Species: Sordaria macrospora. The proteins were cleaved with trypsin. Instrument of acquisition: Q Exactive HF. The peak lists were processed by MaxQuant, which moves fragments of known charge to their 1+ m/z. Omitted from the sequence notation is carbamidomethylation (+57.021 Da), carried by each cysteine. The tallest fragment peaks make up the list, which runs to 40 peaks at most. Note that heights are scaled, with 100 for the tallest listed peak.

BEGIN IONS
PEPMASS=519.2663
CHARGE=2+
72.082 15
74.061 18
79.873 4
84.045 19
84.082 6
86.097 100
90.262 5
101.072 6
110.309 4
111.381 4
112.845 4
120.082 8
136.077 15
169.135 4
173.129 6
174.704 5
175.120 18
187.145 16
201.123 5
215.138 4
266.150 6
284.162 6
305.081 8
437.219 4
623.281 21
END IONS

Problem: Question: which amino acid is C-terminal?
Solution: R, arginine.

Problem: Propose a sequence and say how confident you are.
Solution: LSTIADFDR [95%]

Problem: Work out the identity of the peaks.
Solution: imm T 74.061, imm L/I 86.097, imm F 120.082, a2 173.129, y1 175.120, internal TI-CO 187.145, b2 201.123, internal TI 215.138, b3-H2O 284.162, y3 437.219, y5 623.281

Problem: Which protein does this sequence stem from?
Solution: Uncharacterized protein (SMACR_01630, A0A8S8ZWR4), residues 1521 to 1529.